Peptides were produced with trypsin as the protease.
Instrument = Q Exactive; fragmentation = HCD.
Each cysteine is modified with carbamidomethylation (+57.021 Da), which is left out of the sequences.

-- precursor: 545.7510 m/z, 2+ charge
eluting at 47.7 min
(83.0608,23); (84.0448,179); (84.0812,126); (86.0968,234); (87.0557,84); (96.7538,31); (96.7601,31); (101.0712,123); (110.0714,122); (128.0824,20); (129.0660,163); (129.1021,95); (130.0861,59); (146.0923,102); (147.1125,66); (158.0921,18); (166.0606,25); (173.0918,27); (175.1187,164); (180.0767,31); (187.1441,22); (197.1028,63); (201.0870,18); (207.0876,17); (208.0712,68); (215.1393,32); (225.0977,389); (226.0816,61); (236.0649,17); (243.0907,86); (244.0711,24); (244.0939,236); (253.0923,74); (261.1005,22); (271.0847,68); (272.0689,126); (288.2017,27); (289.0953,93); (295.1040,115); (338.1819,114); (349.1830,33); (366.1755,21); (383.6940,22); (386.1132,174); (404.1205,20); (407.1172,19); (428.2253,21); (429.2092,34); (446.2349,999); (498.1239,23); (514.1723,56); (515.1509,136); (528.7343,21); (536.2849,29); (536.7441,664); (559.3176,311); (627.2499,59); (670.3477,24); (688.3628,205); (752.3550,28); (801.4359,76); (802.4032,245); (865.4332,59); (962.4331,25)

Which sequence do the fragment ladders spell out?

The 2+ precursor ion, m/z 545.7510, has neutral mass 1089.487 Da.

y ions in order from the C-terminus, measured from water plus a proton (19.018):
y1 175.1187: +156.1009 = R
y3 349.1830: +174.0643 = a mass that would fit S + S
y4 446.2349: +97.0519 = P
y5 559.3176: +113.0827 = L/I
y6 688.3628: +129.0452 = E
y7 802.4032: +114.0404 = N
y8 962.4331: +160.0299 = C(+57.02)
Delta mass, final y ion to intact peptide (MH+): 128.06 = Q

These steps get as far as QCNELP<174.0643>R, leaving the gaps open. I and L are not distinguished.

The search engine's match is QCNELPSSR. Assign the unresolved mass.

174.0643 = SS (calculated 174.064)
The peptide's calculated mass is 1089.487 Da.

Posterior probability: 99%
Fragment ions:
84.0448  imm E-H2O
86.0968  imm L/I
87.0557  imm N
101.0712  a1
158.0921  y1-NH3
175.1187  y1
226.0816  internal NE-H2O
244.0939  internal NE
261.1005  a2
271.0847  b2-H2O
272.0689  b2-NH3
289.0953  b2
349.1830  y3
386.1132  b3-NH3
404.1205  internal CNE
428.2253  y4-H2O
429.2092  y4-NH3
446.2349  y4
514.1723  b4-H2O
515.1509  b4-NH3
536.7441  precursor-H2O²⁺
559.3176  y5
627.2499  b5-H2O
670.3477  y6-H2O
688.3628  y6
802.4032  y7
962.4331  y8